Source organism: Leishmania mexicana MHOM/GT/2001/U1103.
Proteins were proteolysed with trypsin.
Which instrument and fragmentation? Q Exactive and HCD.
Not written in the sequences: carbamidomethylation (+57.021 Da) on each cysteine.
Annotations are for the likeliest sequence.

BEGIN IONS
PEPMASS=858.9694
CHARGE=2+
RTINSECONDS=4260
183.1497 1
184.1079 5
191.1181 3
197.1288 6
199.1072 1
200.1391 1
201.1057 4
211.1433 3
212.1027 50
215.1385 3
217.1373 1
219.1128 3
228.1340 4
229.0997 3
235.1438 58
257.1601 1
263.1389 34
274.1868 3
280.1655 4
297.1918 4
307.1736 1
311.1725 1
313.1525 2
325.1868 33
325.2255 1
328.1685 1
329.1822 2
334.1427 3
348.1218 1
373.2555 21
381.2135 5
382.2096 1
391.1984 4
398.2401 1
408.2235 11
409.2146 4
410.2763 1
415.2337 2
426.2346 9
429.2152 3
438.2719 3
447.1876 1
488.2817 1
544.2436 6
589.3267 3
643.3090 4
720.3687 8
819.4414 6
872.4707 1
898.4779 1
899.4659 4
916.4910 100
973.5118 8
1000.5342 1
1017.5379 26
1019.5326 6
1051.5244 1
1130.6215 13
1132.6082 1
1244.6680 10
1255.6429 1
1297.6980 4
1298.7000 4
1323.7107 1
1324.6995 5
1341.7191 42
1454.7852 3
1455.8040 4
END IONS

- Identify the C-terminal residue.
  It is arginine (R).

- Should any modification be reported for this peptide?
  No.

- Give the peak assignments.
  y2: 274.1868
y3: 373.2555
y4: 488.2817
y5: 589.3267
y6: 720.3687
y7: 819.4414
y8: 916.4910
y9: 1017.5379
y10: 1130.6215
y11: 1244.6680
y12: 1341.7191
b2: 263.1389
y2-NH3: 257.1601
y8-H2O: 898.4779
y8-NH3: 899.4659
y12-H2O: 1323.7107
y12-NH3: 1324.6995
a2: 235.1438
internal LP-CO: 183.1497
internal PN-CO: 184.1079
internal PV: 197.1288
internal TP: 199.1072
internal NL-CO: 200.1391
internal LP: 211.1433
internal PN: 212.1027
internal LT: 215.1385
internal NL: 228.1340
internal NLT-H2O: 311.1725
internal LPN: 325.1868
internal PVM: 328.1685
internal NLT: 329.1822
internal MTD: 348.1218
internal PNLT: 426.2346
internal TPVM: 429.2152
internal LPNL: 438.2719
internal VMTD: 447.1876
internal PVMTD: 544.2436
internal PVMTDV: 643.3090

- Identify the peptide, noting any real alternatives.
  YVLPNLTPVMTDVVR
Posterior probability: 0.99
Close rivals: nothing close